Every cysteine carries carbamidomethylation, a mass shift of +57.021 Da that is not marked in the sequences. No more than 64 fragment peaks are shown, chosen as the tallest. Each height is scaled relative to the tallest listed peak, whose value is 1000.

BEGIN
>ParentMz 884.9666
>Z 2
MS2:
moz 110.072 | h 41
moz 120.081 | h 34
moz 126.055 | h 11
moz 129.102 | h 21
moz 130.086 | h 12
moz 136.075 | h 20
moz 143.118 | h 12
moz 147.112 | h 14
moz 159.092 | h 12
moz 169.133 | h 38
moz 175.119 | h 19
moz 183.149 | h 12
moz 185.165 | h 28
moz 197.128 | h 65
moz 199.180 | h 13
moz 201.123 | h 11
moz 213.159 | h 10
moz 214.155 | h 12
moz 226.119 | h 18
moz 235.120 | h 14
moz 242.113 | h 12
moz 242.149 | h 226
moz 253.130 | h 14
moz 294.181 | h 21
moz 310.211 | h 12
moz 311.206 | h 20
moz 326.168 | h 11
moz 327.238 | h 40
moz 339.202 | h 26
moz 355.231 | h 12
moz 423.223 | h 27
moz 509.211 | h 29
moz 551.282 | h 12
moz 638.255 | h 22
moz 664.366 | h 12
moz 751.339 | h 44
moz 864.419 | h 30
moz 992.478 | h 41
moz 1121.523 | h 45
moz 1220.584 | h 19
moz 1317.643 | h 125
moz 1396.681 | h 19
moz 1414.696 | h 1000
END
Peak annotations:
175.119 → y(1)+ +R
509.211 → y(4)+ +CSS
751.339 → y(6)+ +VE(+14.02)
864.419 → y(7)+ +I
992.478 → y(8)+ +Q
1121.523 → y(9)+ +E
1220.584 → y(10)+ +V
1317.643 → y(11)+ +P
1414.696 → y(12)+ +P
242.149 → b(3)+ +AGL
355.231 → b(4)+ +L
1396.681 → y(12)-H2O+
214.155 → a(3)+
327.238 → a(4)+
169.133 → int. PV-CO
185.165 → int. IV-CO
197.128 → int. PV
213.159 → int. IV
294.181 → int. PPV
326.168 → int. PVE
423.223 → int. PPVE
551.282 → int. PPVEQ
664.366 → int. PPVEQI
Assignment: AGLLPPVEQIVE(+14.02)CSSR, probability 55%

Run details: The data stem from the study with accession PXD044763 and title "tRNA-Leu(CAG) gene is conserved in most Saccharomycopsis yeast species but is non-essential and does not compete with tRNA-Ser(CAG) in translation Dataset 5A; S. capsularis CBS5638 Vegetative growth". The sample derives from Saccharomycopsis capsularis. Experimental condition: strain: CBS5638; material: cells; time: 3 days (vegetative growth); medium: YPD agar. Cleavage enzyme: trypsin. Tandem mass spectra were obtained on Q Exactive. Where isotope peaks gave a fragment's charge, it was converted to its singly charged m/z.